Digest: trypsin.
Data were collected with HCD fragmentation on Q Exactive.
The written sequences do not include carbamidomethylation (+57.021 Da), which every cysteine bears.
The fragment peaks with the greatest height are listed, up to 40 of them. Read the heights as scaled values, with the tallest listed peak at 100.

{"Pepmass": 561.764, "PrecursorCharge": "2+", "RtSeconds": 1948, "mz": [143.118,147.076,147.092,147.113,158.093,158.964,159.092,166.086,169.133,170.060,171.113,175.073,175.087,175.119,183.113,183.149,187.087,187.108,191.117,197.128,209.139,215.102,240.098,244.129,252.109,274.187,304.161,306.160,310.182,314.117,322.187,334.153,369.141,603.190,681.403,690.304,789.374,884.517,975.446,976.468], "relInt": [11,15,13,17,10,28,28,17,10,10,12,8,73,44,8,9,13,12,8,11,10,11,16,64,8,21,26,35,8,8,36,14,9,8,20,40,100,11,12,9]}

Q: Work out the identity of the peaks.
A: y(6) at 789.37 | y(1) at 175.12 | y(5) at 690.30 | a(2) at 306.16 | W immonium at 159.09 | y(2) at 304.16 | b(2) at 334.15 | y(7) at 975.45 | y(1)-NH3 at 158.09

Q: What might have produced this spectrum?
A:
* FWVEQEER (0.98)